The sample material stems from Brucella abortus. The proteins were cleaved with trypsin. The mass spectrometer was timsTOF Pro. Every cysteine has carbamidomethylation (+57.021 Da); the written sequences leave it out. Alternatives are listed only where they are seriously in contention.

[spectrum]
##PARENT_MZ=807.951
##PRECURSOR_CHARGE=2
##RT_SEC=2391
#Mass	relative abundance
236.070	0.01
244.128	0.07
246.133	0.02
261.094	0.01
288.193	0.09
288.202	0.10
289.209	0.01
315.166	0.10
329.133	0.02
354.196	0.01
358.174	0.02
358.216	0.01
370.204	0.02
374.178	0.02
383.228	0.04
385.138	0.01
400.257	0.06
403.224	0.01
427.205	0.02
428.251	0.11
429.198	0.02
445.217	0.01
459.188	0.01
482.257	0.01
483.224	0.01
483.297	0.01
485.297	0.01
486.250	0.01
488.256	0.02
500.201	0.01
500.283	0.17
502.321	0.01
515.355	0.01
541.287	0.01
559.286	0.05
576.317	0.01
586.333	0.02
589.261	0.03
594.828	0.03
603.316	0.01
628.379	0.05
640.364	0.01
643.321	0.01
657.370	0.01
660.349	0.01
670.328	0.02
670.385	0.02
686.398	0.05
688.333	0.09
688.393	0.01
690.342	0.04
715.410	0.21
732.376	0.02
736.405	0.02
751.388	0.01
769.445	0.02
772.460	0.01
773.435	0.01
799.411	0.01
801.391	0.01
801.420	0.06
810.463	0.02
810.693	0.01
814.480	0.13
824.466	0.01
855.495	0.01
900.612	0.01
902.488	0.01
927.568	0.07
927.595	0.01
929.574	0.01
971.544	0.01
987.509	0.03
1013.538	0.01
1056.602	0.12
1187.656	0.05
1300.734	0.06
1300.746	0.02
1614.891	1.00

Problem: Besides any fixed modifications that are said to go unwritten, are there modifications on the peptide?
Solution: Modifications to report: none.

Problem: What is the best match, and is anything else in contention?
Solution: SGVALMEIVSKPDLR
How sure: very strong, 99%

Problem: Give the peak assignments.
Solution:
m/z 244.128: b3
m/z 288.202: y2
m/z 315.166: b4
m/z 400.257: a5
m/z 403.224: y3
m/z 428.251: b5
m/z 500.283: y4
m/z 541.287: b6-H2O
m/z 559.286: b6
m/z 628.379: y5
m/z 670.328: b7-H2O
m/z 686.398: y12++
m/z 688.333: b7
m/z 715.410: y6
m/z 801.420: b8
m/z 814.480: y7
m/z 927.568: y8
m/z 987.509: b10
m/z 1056.602: y9
m/z 1187.656: y10
m/z 1300.734: y11
m/z 1614.891: parent